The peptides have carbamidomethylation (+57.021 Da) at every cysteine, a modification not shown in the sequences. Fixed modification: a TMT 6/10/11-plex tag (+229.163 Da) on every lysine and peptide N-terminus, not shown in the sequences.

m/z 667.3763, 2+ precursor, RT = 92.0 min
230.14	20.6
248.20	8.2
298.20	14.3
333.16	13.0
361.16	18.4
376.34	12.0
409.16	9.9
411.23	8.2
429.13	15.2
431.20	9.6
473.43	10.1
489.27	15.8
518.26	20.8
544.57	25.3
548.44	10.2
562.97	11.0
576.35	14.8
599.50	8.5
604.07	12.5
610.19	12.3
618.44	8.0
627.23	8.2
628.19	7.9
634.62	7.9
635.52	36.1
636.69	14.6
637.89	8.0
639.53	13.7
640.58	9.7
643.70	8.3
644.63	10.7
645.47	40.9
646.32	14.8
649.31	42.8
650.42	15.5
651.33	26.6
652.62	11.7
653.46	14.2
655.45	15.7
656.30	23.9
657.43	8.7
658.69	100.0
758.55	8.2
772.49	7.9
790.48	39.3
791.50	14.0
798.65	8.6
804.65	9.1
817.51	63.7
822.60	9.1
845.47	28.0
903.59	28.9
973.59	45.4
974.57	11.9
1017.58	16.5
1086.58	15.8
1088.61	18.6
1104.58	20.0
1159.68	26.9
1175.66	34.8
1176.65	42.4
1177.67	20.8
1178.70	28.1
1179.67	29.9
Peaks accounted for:
* 333.16 = a_1+
* 361.16 = b_1+
* 431.20 = y_4+
* 489.27 = b_2+
* 576.35 = b_3+
* 649.31 = a_4+
* 657.43 = y_6+
* 658.69 = prec-H2O++
* 758.55 = y_7+
* 772.49 = b_5-H2O+
* 790.48 = b_5+
* 791.50 = b_5+ isotope
* 845.47 = y_8+
* 903.59 = b_6+
* 973.59 = y_9+
* 974.57 = y_9+ isotope
* 1017.58 = b_7+
* 1088.61 = b_8+
* 1159.68 = b_9+
What it could be: {"MQSTLINAAR": "99%"}
Molecular formula: C53[13C]4H101N16[15N]O17S
Precursor error: -0.5 ppm
Share of listed intensity explained: 38%
Bonds covered: 9 of 9
Protein: DNA mismatch repair protein Msh2 (Msh2, P43247)
Protein's organism: Mus musculus
Stretches of unproven order: none

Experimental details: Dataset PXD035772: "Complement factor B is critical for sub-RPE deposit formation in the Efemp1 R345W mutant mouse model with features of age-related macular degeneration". The sample originates from Mus musculus. The digesting enzyme was trypsin. Instrument and fragmentation method: Orbitrap Fusion Lumos, CID. Expect fragment mass errors of up to 0.5 m/z.